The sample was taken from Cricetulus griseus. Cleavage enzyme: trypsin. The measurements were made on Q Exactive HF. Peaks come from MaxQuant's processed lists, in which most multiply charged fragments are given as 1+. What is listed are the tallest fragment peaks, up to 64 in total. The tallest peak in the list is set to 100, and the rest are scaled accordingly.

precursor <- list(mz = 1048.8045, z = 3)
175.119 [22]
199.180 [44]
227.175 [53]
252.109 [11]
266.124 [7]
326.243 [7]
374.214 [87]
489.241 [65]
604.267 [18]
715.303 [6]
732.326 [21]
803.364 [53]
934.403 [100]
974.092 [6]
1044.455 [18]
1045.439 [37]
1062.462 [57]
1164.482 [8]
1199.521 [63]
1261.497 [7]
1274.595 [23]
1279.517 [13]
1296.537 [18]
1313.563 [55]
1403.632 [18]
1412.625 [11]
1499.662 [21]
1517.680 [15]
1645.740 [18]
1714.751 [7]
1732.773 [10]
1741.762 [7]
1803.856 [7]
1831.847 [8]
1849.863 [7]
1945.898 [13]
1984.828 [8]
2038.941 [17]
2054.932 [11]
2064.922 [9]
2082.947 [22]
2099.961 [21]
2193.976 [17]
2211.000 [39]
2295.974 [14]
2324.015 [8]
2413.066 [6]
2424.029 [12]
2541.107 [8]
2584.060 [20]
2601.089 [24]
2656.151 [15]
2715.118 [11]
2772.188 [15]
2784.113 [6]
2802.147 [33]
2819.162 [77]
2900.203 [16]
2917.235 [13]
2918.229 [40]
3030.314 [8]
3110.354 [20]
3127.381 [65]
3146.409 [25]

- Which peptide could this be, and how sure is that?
  LLVSMC[Carbamidomethyl]QGNRDENQSVNHQMAQDDAQR (confidence 0.99)

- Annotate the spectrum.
  175.119 -> y(1) | 199.180 -> a(2) | 227.175 -> b(2) | 252.109 -> int(NH) | 266.124 -> int(HQ) | 326.243 -> b(3) | 374.214 -> y(3) | 489.241 -> y(4) | 604.267 -> y(5) | 715.303 -> y(6)-NH3 | 732.326 -> y(6) | 803.364 -> y(7) | 934.403 -> y(8) | 1044.455 -> y(9)-H2O | 1045.439 -> y(9)-NH3 | 1062.462 -> y(9) | 1199.521 -> y(10) | 1274.595 -> b(11) | 1296.537 -> y(11)-NH3 | 1313.563 -> y(11) | 1403.632 -> b(12) | 1412.625 -> y(12) | 1499.662 -> y(13) | 1517.680 -> b(13) | 1645.740 -> b(14) | 1714.751 -> b(15)-H2O | 1732.773 -> b(15) | 1741.762 -> y(15) | 1803.856 -> a(16) | 1831.847 -> b(16) | 1945.898 -> b(17) | 2064.922 -> b(18)-H2O | 2082.947 -> b(18) | 2193.976 -> b(19)-NH3 | 2211.000 -> b(19) | 2295.974 -> y(20)-NH3 | 2324.015 -> b(20)-H2O | 2413.066 -> b(21) | 2424.029 -> y(21)-NH3 | 2584.060 -> y(22)-NH3 | 2601.089 -> y(22) | 2656.151 -> b(23) | 2715.118 -> y(23)-NH3 | 2802.147 -> y(24)-NH3 | 2819.162 -> y(24) | 2900.203 -> y(25)-H2O | 2918.229 -> y(25)